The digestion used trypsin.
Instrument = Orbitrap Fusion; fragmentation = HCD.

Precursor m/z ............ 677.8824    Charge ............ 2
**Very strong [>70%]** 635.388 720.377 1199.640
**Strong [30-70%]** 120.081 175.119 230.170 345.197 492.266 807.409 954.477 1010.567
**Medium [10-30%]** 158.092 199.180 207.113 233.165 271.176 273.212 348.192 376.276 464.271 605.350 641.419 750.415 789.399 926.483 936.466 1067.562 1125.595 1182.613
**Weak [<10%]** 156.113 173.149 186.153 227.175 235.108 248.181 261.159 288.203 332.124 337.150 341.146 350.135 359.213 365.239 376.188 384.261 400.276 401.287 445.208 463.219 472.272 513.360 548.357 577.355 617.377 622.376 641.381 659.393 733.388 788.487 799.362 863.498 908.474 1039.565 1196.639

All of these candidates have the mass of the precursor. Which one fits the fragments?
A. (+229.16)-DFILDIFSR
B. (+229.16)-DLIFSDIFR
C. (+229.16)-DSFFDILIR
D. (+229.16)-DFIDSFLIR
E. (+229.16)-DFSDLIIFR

Choice D, (+229.16)-DFIDSFLIR.

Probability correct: 99%
Peak labels:
m/z 175.12: y1
m/z 288.20: y2
m/z 401.29: y3
m/z 548.36: y4
m/z 635.39: y5
m/z 750.42: y6
m/z 863.50: y7
m/z 1010.57: y8
m/z 345.20: b1
m/z 492.27: b2
m/z 605.35: b3
m/z 720.38: b4
m/z 807.41: b5
m/z 954.48: b6
m/z 1067.56: b7
m/z 158.09: y1-NH3
m/z 271.18: y2-NH3
m/z 384.26: y3-NH3
m/z 617.38: y5-H2O
m/z 733.39: y6-NH3
m/z 789.40: b5-H2O
m/z 936.47: b6-H2O
m/z 464.27: a2
m/z 577.36: a3
m/z 926.48: a6
m/z 1039.57: a7
m/z 199.18: int(LI-CO)
m/z 207.11: int(SF-CO)
m/z 227.18: int(LI)
m/z 233.17: int(FI-CO)
m/z 235.11: int(SF)
m/z 261.16: int(FI)
m/z 332.12: int(DSF-H2O)
m/z 348.19: int(SFL)
m/z 350.14: int(DSF)
m/z 376.19: int(FID)
m/z 463.22: int(FIDS)
m/z 120.08: immonium F
m/z 230.17: cleaved tag